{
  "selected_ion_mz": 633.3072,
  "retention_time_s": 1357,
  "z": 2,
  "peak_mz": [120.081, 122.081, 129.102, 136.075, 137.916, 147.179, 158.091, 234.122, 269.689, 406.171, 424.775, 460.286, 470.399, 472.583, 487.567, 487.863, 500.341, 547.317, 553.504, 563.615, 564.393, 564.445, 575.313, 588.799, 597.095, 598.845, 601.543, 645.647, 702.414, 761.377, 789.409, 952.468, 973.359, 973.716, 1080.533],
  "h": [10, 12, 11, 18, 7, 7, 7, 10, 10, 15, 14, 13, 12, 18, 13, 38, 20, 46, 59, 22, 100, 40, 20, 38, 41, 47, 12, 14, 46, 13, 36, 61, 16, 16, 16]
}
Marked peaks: 136.075: Y immonium; 158.091: a2; 460.286: y4; 575.313: y5; 789.409: y7; 952.468: y8; 1080.533: y9
Putative peptide: NAQYDVDALTR (near certain, 99%)
Modifications: none | Theoretical neutral mass: 1264.6048 Da | Error: -3.9 ppm | Order not shown by the fragments: N1-A2, D5-V6, A8-R11

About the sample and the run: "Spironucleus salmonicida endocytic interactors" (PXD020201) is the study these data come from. This one is from Spironucleus salmonicida. Cleavage enzyme: trypsin. Instrument for these spectra: Orbitrap Fusion Lumos.